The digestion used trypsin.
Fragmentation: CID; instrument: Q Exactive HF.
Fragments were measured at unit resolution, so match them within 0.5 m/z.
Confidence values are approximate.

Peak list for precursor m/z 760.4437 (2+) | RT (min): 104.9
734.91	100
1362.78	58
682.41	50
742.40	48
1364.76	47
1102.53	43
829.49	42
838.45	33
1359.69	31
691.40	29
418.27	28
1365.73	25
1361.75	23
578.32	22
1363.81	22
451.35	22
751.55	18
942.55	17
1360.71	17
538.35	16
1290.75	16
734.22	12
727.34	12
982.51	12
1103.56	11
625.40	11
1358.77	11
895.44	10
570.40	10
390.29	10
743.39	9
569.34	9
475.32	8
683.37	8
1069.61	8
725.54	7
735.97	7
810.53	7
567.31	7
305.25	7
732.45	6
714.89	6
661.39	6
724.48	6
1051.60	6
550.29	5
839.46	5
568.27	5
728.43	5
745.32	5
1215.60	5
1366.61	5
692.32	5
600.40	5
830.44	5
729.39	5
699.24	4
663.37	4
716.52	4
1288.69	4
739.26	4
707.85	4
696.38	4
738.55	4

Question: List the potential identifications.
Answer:
  (+304.21)-LC(+57.02)LFGSSK(+304.21) (confident)

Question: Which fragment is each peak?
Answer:
- 390.29: a1
- 418.27: b1
- 451.35: y1
- 538.35: y2
- 550.29: a2
- 578.32: b2
- 625.40: y3
- 663.37: a3
- 682.41: y4
- 683.37: y4 13C
- 691.40: b3
- 692.32: b3 13C
- 751.55: prec-H2O^2
- 810.53: a4
- 829.49: y5
- 830.44: y5 13C
- 838.45: b4
- 839.46: b4 13C
- 895.44: b5
- 942.55: y6
- 982.51: b6
- 1051.60: b7-H2O
- 1069.61: b7
- 1102.53: y7
- 1103.56: y7 13C

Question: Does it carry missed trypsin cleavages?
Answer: The peptide contains none.

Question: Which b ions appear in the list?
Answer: b1, b2, b3, b4, b5, b6 and b7.